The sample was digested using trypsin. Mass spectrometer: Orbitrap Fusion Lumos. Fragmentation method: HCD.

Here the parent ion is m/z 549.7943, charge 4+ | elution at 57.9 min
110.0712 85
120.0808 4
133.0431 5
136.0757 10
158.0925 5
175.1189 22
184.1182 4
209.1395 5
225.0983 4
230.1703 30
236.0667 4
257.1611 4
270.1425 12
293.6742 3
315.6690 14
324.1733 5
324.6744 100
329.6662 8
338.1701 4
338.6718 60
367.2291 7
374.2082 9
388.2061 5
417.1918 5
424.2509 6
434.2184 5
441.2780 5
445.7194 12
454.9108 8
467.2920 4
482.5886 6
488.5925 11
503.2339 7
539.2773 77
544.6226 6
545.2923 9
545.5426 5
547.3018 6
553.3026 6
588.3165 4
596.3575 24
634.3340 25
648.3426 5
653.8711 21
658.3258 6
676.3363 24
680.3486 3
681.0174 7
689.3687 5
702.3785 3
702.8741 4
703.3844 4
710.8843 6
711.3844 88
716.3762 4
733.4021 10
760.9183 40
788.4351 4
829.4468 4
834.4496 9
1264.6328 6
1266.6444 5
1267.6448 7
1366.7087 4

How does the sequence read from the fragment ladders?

The neutral mass is 2195.148 Da for the 4+ precursor at m/z 549.7943.

y ions read from the C-terminal end; the starting point is water plus a proton (19.018):
y1 175.1189: +156.1011 = R
y3 434.2184: +259.0995 = possibly C(+57.02) + V, or M + Q
y4 547.3018: +113.0834 = L/I
y5 634.3340: +87.0322 = S
y6 733.4021: +99.0681 = V
y7 834.4496: +101.0475 = T
Subtracting the last y ion from MH+: 1361.71 = a stretch of undetermined residues

b ladder, read from the N-terminal end, beginning with a proton (1.007):
b1 367.2291: +366.2218 = H with the terminal +229.16
b2 424.2509: +57.0218 = G
b3 539.2773: +115.0264 = D
b4 676.3363: +137.0590 = H

Between the cleavages of b 676.3363 and y 834.4496, by the precursor mass: 686.38 = a stretch of undetermined residues

What the steps support is (+229.16)-HGDH[gap 686.38]TVSL[gap 259.0995]R; they leave the rest open. Read L as L or I.

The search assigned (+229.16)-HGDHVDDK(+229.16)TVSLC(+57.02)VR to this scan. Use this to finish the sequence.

VDDK(+229.16) weighs 686.380, for the gap of 686.38.
C(+57.02)V weighs 259.099, for the gap of 259.0995.
Whole peptide: calculated 2195.152 Da, measured 2195.148.

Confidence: very strong, 99%
Fragment annotation:
ion	m/z
y1	175.1189
y3	434.2184
y4	547.3018
y5	634.3340
y6	733.4021
y7	834.4496
y8 2+	596.3575
y9 2+	653.8711
y10 2+	711.3844
y11 2+	760.9183
y12 2+	829.4468
y12 3+	553.3026
b1	367.2291
b1 2+	184.1182
b2	424.2509
b3	539.2773
b3 2+	270.1425
b4	676.3363
b4 2+	338.6718
b5 2+	388.2061
b6 2+	445.7194
b7 2+	503.2339
b8 3+	454.9108
b9 3+	488.5925
b12 3+	588.3165
y1-NH3	158.0925
y2-NH3	257.1611
y3-NH3	417.1918
y6-NH3	716.3762
y10-H2O 2+	702.3785
y10-NH3 2+	702.8741
b4-H2O	658.3258
b4-H2O 2+	329.6662
a4	648.3426
precursor-H2O 4+	545.2923
precursor-NH3 4+	545.5426
int. DDK(+229.16)T	689.3687
H immonium	110.0712
C(cam) immonium	133.0431
intact tag	230.1703
y10-NH3 2+ iso1	703.3844